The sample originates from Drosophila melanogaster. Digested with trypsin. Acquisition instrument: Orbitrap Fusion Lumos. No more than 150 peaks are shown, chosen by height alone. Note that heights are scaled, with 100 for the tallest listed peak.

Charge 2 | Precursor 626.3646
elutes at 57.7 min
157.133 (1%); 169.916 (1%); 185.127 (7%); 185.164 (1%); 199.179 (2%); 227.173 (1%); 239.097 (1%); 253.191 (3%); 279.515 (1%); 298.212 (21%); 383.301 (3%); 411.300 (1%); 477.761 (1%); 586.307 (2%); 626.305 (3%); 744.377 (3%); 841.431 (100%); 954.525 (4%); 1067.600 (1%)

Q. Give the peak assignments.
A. a2 157.133, b2 185.127, internal LI-CO 199.179, internal LI 227.173, b3 298.212, a4 383.301, b4 411.300, y8^2 477.761, y4 586.307, y6 744.377, y7 841.431, y8 954.525, y9 1067.600

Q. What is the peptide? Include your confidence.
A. LALIPSAPQWR (0.99)

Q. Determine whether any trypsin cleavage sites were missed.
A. None were missed.

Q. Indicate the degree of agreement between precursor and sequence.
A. Against the calculated m/z of 626.3640, the error is +0.9 ppm.